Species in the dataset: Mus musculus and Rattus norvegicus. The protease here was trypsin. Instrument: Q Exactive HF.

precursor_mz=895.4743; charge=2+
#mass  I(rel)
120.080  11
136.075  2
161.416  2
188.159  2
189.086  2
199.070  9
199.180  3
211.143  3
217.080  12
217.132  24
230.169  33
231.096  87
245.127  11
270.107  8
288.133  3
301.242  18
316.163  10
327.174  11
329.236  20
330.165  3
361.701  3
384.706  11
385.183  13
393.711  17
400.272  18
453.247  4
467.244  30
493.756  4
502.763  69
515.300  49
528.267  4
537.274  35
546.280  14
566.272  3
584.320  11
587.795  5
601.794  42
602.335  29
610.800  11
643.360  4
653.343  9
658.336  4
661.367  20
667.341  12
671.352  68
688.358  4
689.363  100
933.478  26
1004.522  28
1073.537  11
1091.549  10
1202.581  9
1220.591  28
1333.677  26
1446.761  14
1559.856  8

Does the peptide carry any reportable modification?
Yes. Reportable: a TMT 6/10/11-plex tag on the N-terminus.

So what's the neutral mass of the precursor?
The neutral mass is 1788.934 Da, from (m/z − 1.00728) × 2.

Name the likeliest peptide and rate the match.
[TMT6plex]-VADSSPFASELLIPD (firm)

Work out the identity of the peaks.
120.080 is Imm-F | 189.086 is int(SE-CO) | 199.070 is int(SE-H2O) | 211.143 is int(IP) | 217.080 is int(SE) | 217.132 is int(PF-CO) | 230.169 is tag ion | 231.096 is y2 | 245.127 is int(PF) | 301.242 is a1 | 316.163 is int(PFA) | 329.236 is b1 | 330.165 is int(SEL) | 400.272 is b2 | 515.300 is b3 | 584.320 is b4-H2O | 602.335 is b4 | 661.367 is a5 | 671.352 is b5-H2O | 689.363 is b5 | 933.478 is b7 | 1004.522 is b8 | 1073.537 is b9-H2O | 1091.549 is b9 | 1202.581 is b10-H2O | 1220.591 is b10 | 1333.677 is b11 | 1446.761 is b12 | 1559.856 is b13

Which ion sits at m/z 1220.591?
m/z 1220.591 represents b10, namely the first 10 residues (VADSSPFASE), charge 1+.

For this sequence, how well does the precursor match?
Calculation gives m/z 895.4747, hence an error of -0.4 ppm.

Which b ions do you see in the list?
b1, b2, b3, b4, b5, b7, b8, b9, b10, b11, b12 and b13.

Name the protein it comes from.
Macrophage-capping protein (Capg, P24452, Mus musculus), residues 270 to 284; it is shared, with other genes numbering 1.